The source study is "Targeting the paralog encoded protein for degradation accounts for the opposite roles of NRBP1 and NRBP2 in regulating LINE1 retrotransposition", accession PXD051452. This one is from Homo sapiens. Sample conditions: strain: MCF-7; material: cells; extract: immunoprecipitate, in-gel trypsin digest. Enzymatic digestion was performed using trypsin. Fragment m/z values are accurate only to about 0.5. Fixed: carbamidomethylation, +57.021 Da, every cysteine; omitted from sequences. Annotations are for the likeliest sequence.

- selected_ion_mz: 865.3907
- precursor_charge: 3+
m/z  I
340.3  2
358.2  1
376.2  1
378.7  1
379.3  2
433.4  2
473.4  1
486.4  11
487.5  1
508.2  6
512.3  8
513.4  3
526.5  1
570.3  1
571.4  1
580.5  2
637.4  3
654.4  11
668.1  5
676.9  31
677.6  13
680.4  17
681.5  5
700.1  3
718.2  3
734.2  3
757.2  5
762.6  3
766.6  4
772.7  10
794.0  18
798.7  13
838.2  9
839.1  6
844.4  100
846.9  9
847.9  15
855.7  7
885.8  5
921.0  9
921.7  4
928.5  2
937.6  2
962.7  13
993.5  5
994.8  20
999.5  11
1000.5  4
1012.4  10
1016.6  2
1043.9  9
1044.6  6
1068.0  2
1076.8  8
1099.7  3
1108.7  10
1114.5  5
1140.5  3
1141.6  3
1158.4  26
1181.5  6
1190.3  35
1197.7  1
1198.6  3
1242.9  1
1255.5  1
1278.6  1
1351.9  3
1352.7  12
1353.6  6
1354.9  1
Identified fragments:
y7 928.5
y8 999.5
y9 1114.5
y11++ 700.1
y12++ 757.2
y15++ 921.0
y16++ 994.8
y17++ 1043.9
y18++ 1108.7
y19++ 1190.3
y19+++ 794.0
b3 379.3
b4 508.2
b11 1352.7
b11++ 676.9
b13++ 798.7
b19-H2O++ or b19-NH3++ 1158.4
y8 13C 1000.5
b11 13C 1353.6
Ranking:
#1 SQYEVM(+15.99)AEQNRKDAEAW(+31.99)FTSR [moderate, 80%]